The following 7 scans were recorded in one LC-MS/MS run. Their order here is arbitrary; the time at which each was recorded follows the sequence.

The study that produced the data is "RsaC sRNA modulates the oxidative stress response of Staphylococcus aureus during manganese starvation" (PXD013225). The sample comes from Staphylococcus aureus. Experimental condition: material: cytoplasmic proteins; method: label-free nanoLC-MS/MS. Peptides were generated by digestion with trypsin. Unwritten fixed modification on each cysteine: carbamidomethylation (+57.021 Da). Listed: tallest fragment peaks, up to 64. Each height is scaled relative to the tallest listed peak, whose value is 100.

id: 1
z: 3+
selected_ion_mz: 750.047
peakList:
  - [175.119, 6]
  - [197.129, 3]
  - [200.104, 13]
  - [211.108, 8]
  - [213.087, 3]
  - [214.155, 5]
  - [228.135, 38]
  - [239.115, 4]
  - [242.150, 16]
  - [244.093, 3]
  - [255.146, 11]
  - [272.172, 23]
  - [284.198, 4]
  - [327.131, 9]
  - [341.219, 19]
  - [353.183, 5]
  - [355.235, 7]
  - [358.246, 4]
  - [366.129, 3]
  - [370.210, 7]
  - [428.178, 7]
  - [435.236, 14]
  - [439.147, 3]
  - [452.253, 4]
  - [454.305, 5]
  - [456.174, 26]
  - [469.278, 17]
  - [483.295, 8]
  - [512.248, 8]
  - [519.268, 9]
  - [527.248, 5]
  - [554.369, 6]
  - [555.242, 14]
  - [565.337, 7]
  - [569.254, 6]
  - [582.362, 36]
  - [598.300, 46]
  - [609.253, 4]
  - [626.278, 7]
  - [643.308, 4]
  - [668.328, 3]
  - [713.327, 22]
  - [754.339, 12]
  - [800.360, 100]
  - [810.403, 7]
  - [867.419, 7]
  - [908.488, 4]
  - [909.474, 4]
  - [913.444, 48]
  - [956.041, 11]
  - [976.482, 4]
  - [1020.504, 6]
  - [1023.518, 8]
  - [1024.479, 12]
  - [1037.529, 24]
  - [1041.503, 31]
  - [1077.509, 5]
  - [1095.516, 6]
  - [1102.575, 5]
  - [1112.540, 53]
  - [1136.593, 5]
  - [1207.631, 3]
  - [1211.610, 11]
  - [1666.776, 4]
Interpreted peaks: y1 +R = 175.119, y2 +P = 272.172, y3 +Y = 435.236, y4 +Y = 598.300, y5 +D = 713.327, y6 +S = 800.360, y7 +I = 913.444, y8 +Q = 1041.503, y9 +A = 1112.540, y10 +V = 1211.610, y14 = 1666.776, b2 +VQ = 228.135, b3 +L = 341.219, b4 +Q = 469.278, b5 +L = 582.362, b8 +PDN = 908.488, b9 +E = 1037.529, b10 +V = 1136.593, b11 +A = 1207.631, y2-NH3 = 255.146, y8-NH3 = 1024.479, y8-H2O++ = 512.248, y9-NH3 = 1095.516, b2-NH3 = 211.108, b4-NH3 = 452.253, b5-NH3 = 565.337, b9-NH3 = 1020.504, a5 = 554.369, internal-AQ = 200.104, internal-PD = 213.087, internal-QL-CO = 214.155, internal-QL = 242.150, internal-NE = 244.093, internal-PDN = 327.131, internal-LQL = 355.235, internal-SDY = 366.129, internal-QLQ = 370.210, internal-PDNE = 456.174, internal-QLQL = 483.295, internal-PDNEV = 555.242, internal-PDNEVA = 626.278
Peptide: VQLQLPDNEVAQISDYYPR, probability 99%
Recorded at 132.6 min

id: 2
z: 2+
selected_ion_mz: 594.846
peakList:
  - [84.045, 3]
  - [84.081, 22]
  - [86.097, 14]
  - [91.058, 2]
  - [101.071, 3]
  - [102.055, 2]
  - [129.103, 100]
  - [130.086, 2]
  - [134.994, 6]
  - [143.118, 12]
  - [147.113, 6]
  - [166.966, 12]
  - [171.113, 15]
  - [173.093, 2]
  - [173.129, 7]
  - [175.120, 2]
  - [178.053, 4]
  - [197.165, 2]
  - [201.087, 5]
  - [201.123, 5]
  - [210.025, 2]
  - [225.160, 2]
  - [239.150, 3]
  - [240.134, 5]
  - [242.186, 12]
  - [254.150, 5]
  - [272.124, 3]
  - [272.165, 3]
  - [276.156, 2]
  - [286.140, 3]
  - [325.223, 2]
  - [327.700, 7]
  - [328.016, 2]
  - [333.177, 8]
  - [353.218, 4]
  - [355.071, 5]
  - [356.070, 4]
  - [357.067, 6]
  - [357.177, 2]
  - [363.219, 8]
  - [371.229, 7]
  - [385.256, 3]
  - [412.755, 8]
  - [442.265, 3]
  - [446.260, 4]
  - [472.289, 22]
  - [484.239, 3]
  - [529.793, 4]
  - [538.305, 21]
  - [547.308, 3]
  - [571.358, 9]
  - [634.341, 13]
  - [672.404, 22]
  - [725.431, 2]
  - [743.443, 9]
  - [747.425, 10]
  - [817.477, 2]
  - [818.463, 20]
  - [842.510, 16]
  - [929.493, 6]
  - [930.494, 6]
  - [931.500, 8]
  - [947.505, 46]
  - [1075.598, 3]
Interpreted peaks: y1 +K = 147.113, y2 +E = 276.156, y3 +G = 333.177, y4 +I = 446.260, y5 +T = 547.308, y6 +S = 634.341, y7 +I = 747.425, y8 +A = 818.463, y9 +E = 947.505, y10 +K = 1075.598, y10++ = 538.305, b2 +IK = 242.186, b3 +E = 371.229, b4 +A = 442.265, y1-H2O = 129.103, y1-NH3 = 130.086, y9-H2O = 929.493, y10-NH3++ = 529.793, b2-NH3 = 225.160, b3-H2O = 353.218, immonium E-H2O = 84.045, immonium K-NH3 = 84.081, immonium L/I = 86.097, immonium E = 102.055, y9-H2O M+1 = 930.494
Peptide: IKEAISTIGEK, probability 99%
Recorded at 66.0 min

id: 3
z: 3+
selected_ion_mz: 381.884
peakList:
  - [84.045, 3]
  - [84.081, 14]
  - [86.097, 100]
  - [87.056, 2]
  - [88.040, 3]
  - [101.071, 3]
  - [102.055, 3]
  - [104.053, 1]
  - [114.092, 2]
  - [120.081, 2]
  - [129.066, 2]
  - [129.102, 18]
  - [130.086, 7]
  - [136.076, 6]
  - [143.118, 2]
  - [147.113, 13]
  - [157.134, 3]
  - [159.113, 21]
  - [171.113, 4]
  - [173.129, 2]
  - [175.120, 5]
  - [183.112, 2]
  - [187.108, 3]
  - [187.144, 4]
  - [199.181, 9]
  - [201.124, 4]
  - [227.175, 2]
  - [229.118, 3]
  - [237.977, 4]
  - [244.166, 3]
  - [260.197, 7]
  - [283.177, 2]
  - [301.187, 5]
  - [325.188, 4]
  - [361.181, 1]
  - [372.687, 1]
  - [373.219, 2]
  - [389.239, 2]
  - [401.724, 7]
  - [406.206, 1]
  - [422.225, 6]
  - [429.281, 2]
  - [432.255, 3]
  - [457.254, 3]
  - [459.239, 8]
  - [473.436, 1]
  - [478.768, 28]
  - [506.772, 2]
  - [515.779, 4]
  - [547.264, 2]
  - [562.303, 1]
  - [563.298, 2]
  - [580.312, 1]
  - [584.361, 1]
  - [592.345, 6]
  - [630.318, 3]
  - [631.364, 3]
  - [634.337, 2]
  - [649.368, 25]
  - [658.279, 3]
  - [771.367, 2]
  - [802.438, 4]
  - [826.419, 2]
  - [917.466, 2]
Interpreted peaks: y1 +K = 147.113, y2 +I = 260.197, y3 +E = 389.239, y7 = 802.438, y7++ = 401.724, y8 +D = 917.466, y8++ = 459.239, y9++ +L = 515.779, b2 +IL = 227.175, y1-H2O = 129.102, y1-NH3 = 130.086, y9-H2O++ = 506.772, a2 = 199.181, internal-LD-CO = 201.124, internal-LD = 229.118, immonium E-H2O = 84.045, immonium K-NH3 = 84.081, immonium L/I = 86.097, immonium N = 87.056, immonium D = 88.040, immonium E = 102.055
Peptide: ILDGNNKEIK, probability 99%
Recorded at 45.3 min

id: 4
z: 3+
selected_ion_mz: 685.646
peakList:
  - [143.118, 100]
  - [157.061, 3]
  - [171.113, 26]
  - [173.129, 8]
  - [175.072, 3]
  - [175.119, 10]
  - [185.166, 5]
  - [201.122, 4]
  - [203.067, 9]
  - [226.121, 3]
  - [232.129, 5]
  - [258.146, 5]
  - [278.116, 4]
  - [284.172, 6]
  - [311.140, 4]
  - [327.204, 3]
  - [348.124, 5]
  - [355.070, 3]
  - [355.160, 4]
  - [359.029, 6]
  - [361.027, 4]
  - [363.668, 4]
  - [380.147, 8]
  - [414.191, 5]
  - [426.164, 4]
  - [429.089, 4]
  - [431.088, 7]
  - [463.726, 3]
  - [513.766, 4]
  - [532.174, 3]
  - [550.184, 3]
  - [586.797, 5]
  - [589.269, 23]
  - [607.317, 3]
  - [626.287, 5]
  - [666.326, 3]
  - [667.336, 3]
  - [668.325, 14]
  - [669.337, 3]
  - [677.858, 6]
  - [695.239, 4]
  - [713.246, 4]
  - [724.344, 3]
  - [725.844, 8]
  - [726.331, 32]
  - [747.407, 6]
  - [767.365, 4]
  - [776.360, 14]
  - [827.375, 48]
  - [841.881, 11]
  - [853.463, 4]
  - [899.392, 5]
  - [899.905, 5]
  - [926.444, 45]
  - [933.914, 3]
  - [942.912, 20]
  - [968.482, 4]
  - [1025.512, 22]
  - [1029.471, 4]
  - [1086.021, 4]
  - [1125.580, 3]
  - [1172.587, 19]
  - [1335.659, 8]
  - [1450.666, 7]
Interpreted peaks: y1 +R = 175.119, y5 = 589.269, y6 +H = 726.331, y6++ = 363.668, y7 +T = 827.375, y7++ = 414.191, y8 +V = 926.444, y8++ = 463.726, y9 +V = 1025.512, y10 +F = 1172.587, y10++ = 586.797, y11 +Y = 1335.659, y11++ = 668.325, y12 +D = 1450.666, y12++ = 725.844, y13++ +T = 776.360, y14++ +M = 841.881, y15++ +D = 899.392, y16++ +S = 942.912, b2 +GI = 171.113, b3 +S = 258.146, y13-H2O++ = 767.365, y16-H2O++ = 933.914, b4-H2O = 355.160, a2 = 143.118, internal-IS-CO = 173.129, internal-SD-CO = 175.072, internal-IS = 201.122, internal-SD = 203.067, internal-YF = 311.140, internal-DMT = 348.124, internal-TDY = 380.147, internal-DYF = 426.164
Peptide: GISDMTDYFVVTHGNNER, probability 99%
Recorded at 125.2 min

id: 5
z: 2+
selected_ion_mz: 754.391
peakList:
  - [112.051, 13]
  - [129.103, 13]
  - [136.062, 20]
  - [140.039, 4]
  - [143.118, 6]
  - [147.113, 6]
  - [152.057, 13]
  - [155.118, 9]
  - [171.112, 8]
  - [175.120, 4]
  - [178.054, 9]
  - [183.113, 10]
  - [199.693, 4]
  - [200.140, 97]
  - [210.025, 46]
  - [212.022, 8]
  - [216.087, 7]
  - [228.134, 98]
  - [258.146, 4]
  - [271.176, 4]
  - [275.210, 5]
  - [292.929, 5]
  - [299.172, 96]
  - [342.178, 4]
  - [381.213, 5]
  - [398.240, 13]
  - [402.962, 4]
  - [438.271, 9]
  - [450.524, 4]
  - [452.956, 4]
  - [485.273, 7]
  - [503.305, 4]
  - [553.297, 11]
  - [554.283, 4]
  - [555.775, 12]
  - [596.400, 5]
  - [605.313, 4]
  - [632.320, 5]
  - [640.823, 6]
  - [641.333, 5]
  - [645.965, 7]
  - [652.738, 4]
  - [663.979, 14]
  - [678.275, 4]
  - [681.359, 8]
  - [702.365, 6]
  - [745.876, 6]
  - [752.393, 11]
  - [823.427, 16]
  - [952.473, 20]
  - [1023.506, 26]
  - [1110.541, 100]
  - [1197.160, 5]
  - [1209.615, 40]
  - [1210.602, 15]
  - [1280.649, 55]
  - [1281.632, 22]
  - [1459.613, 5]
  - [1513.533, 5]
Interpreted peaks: y1 +K = 147.113, y2 +K = 275.210, y3 +Y = 438.271, y4 +D = 553.297, y5 +Q = 681.359, y6 +A = 752.393, y7 +A = 823.427, y8 +E = 952.473, y9 +A = 1023.506, y10 +S = 1110.541, y10++ = 555.775, y11 +V = 1209.615, y11++ = 605.313, y12 +A = 1280.649, y12++ = 640.823, b2 +NI = 228.134, b3 +A = 299.172, b4 +V = 398.240, b5 +S = 485.273, y1-H2O = 129.103, y12-NH3++ = 632.320, b4-NH3 = 381.213, a2 = 200.140, a3 = 271.176, prec-NH3++ = 745.876, internal-AV-CO = 143.118, internal-AV = 171.112, internal-AVS = 258.146
Peptide: NIAVSAEAAQDYKK, probability 99%
Recorded at 75.3 min

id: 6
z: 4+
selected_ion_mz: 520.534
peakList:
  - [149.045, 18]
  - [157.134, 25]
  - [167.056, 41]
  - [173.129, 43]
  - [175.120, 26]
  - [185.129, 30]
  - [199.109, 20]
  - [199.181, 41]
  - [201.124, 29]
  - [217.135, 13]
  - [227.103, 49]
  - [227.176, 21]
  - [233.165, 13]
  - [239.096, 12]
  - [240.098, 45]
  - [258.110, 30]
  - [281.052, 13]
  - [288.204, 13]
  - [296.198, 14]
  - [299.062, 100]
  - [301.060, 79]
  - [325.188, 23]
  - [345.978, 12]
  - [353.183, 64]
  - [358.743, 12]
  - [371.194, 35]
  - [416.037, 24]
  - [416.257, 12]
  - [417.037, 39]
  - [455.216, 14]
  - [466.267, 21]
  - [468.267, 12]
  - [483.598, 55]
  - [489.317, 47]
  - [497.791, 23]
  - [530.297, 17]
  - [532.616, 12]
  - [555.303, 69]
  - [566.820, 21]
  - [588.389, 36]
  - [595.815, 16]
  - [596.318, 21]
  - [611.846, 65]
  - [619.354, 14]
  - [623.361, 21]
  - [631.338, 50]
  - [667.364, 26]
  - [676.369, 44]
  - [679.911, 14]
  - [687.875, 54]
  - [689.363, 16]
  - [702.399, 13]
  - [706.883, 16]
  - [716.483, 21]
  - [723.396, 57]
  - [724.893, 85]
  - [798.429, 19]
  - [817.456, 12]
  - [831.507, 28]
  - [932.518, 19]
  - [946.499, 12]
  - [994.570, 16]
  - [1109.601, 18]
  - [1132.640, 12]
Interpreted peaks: y1 +R = 175.120, y4 +SKV = 489.317, y5 +V = 588.389, y6 +K = 716.483, y6++ = 358.743, y7 +D = 831.507, y7++ = 416.257, y8 +Y = 994.570, y8++ = 497.791, y9 +D = 1109.601, y9++ = 555.303, y10++ +I = 611.846, y11++ +E = 676.369, y12++ +P = 724.893, y12+++ = 483.598, y13++ +F = 798.429, y13+++ = 532.616, b2 +EQ = 258.110, b3 +L = 371.194, y11-H2O++ = 667.364, b2-H2O = 240.098, b3-H2O = 353.183, b4-H2O = 466.267, internal-PE-CO = 199.109, internal-LI-CO = 199.181, internal-PE = 227.103, internal-LI = 227.176, internal-PEID = 455.216
Peptide: EQLIFPEIDYDKVSKVR, probability 99%
Recorded at 136.7 min

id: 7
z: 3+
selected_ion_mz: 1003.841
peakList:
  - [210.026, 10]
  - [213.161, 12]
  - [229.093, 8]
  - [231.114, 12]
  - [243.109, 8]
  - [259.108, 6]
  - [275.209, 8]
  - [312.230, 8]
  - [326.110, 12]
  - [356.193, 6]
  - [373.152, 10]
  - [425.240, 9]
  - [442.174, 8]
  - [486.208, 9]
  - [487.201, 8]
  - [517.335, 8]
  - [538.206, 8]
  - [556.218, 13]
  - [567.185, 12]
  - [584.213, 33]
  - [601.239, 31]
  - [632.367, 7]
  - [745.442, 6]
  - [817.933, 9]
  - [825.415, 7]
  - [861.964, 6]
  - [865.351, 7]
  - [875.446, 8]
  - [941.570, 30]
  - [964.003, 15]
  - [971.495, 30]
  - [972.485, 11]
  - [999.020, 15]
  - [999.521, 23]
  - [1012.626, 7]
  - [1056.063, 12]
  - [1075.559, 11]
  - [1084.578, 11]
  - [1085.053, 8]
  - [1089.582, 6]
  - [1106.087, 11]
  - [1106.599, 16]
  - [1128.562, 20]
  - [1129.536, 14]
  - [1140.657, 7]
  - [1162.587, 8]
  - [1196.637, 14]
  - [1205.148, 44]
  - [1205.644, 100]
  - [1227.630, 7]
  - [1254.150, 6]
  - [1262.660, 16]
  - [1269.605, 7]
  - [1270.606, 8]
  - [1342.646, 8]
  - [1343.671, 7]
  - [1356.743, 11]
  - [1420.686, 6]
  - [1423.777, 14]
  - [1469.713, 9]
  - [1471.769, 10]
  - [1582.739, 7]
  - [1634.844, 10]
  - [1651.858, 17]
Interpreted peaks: y2 +KK = 275.209, y4 +EL = 517.335, y5 +D = 632.367, y6 +L = 745.442, y8 +PV = 941.570, y10 +QA = 1140.657, y12 +TD = 1356.743, y13 +D = 1471.769, y18++ = 999.020, y20++ +TI = 1106.087, y22++ +PT = 1205.148, b2 +[-17.0265]-QF = 259.108, b3 +N = 373.152, b4 +N = 487.201, b5 +N = 601.239, y22-NH3++ = 1196.637, b5-NH3 = 584.213, b12-H2O = 1270.606, a2 = 231.114, internal-PVLD = 425.240, y18++ M+1 = 999.521, y22++ M+1 = 1205.644
Peptide: [-17.0265]-QFNNNPTTIAGFHLDTDQAPVLDELKK, probability 99%
Recorded at 135.0 min